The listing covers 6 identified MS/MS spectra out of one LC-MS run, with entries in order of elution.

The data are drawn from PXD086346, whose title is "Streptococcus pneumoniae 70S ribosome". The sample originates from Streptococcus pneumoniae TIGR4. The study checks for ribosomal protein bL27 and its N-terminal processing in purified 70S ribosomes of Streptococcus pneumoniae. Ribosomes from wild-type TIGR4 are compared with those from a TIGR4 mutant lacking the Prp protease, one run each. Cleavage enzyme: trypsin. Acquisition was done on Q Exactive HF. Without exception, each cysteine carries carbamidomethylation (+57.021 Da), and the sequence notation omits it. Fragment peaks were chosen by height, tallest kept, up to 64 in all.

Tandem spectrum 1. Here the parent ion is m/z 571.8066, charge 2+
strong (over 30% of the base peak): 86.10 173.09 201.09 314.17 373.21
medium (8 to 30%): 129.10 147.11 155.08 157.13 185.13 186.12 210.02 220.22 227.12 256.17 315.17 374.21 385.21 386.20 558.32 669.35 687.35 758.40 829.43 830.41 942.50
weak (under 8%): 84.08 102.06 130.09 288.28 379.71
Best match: AELAAEGKPEK
Confidence: very strong
Chemical formula: C49H83N13O18; Share of listed intensity explained: 83%
Peaks accounted for: 84.08: immonium K-NH3, 86.10: immonium L/I, 102.06: immonium E, 129.10: y1-H2O+, 130.09: y1-NH3+, 147.11: y1+, 157.13: LA-CO internal, 173.09: a2+, 185.13: LA internal, 186.12: GK internal, 201.09: b2+, 256.17: LAA internal, 314.17: b3+, 315.17: EGK internal, 373.21: y3+, 379.71: y7++, 385.21: b4+, 558.32: y5+, 669.35: y6-H2O+, 687.35: y6+, 758.40: y7+, 829.43: y8+

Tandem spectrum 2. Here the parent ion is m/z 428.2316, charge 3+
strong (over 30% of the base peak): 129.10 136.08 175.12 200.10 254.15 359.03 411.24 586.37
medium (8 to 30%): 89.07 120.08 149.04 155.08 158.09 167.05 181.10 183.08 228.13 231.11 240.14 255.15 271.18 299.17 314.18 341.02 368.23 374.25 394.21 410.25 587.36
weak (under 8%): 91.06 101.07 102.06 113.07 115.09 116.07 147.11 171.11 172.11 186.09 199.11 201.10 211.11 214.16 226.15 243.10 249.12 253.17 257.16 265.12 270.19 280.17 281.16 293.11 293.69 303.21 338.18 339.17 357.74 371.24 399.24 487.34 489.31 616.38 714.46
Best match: EFYEKPSVKR
Confidence: very strong
Chemical formula: C59H91N15O17; Share of listed intensity explained: 26%
Peaks accounted for: 102.06: a1+, 120.08: immonium F, 136.08: immonium Y, 158.09: y1-NH3+, 175.12: y1+, 249.12: a2+, 293.69: y5++, 303.21: y2+, 357.74: y6++, 489.31: y4+, 586.37: y5+, 714.46: y6+

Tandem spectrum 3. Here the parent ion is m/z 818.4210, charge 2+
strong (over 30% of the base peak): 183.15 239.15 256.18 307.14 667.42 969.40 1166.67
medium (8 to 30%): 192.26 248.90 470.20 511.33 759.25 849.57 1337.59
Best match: VRPSVKPICEYCK
Confidence: strong
Chemical formula: C71H118N20O20S2; Share of listed intensity explained: 57%
Peaks accounted for: 239.15: b2-NH3+, 256.18: b2+, 307.14: y2+, 470.20: y3+, 667.42: b6+

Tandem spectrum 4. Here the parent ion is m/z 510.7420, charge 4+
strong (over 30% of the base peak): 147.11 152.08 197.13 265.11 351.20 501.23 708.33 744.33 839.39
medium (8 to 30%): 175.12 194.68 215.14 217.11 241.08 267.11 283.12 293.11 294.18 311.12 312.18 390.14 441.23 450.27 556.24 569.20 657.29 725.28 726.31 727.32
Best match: ELSQAHFQANGLSTDEHR
Confidence: strong
Chemical formula: C85H130N28O31; Share of listed intensity explained: 32%
Peaks accounted for: 175.12: y1+, 215.14: a2+, 312.18: y2+, 441.23: y3+, 556.24: y4+, 657.29: y5+, 726.31: y6-H2O+, 744.33: y6+, 839.39: y7-H2O+

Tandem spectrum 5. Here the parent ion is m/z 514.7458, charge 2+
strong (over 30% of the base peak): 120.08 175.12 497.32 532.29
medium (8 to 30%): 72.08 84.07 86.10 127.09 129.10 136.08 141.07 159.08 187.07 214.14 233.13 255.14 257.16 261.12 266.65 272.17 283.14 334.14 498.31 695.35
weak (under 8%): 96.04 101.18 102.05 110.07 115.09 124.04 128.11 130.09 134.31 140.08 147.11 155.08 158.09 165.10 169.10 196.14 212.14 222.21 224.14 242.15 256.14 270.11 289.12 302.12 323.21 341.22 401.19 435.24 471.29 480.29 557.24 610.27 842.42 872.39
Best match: GEFYPYPR
Confidence: very strong
Chemical formula: C50H65N11O13; Share of listed intensity explained: 62%
Peaks accounted for: 102.05: immonium E, 120.08: immonium F, 136.08: immonium Y, 158.09: y1-NH3+, 159.08: a2+, 175.12: y1+, 187.07: b2+, 233.13: YP-CO internal, 255.14: y2-NH3+, 261.12: YP internal, 266.65: y4++, 272.17: y2+, 334.14: b3+, 435.24: y3+, 532.29: y4+, 695.35: y5+, 842.42: y6+

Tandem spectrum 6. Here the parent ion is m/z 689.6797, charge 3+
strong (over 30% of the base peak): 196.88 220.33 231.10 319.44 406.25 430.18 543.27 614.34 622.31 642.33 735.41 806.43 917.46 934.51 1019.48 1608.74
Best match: YEHLVTEFNQALSEMKK
Confidence: strong
Chemical formula: C92H143N23O29S; Share of listed intensity explained: 44%
Peaks accounted for: 231.10: TE internal, 406.25: y3+, 430.18: b3+, 642.33: b5+, 735.41: y6+, 934.51: y8+, 1019.48: b8+